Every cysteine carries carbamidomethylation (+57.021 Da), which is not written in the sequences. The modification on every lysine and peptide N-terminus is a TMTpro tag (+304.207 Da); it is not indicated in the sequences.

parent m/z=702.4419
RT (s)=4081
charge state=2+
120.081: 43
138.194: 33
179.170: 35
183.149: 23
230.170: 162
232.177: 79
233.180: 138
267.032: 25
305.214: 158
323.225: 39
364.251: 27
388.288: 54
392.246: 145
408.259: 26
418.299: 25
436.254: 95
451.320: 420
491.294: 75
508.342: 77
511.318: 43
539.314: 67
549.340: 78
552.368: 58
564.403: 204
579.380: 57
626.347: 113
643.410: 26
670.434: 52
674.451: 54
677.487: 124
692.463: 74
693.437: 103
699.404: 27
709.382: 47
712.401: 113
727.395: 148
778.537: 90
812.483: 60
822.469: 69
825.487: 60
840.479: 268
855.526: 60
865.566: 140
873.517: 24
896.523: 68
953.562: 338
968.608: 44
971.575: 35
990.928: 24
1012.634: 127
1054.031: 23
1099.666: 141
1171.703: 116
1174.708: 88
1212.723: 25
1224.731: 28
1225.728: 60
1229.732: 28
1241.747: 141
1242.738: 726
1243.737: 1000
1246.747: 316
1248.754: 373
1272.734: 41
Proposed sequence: SFSTLLK
Estimated probability: 99%
Chemical formula: C53[13C]14H112N10[15N]4O17; Precursor mass error: +0.8 ppm; Intensity explained: 36%; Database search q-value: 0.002; Species: Mus musculus; Precursor neutral mass: 1402.869 Da; Termini: one end was not made by the enzyme
Assignments: {"120.081": "imm. F", "305.214": "tag ion", "364.251": "a1", "392.246": "b1", "451.320": "y1", "511.318": "a2", "539.314": "b2", "564.403": "y2", "626.347": "b3", "677.487": "y3", "693.437": "p-H2O^2+", "699.404": "a4", "709.382": "b4-H2O", "727.395": "b4", "778.537": "y4", "812.483": "a5", "822.469": "b5-H2O", "840.479": "b5", "865.566": "y5", "953.562": "b6", "1012.634": "y6"}

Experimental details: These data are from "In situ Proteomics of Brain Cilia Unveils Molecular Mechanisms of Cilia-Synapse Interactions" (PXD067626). Sample origin: Mus musculus. Conditions of this sample: extract: streptavidin-enriched biotinylated proteins; fraction: fraction 11. Enzymatic digestion was performed using trypsin. Ions fragmented via HCD.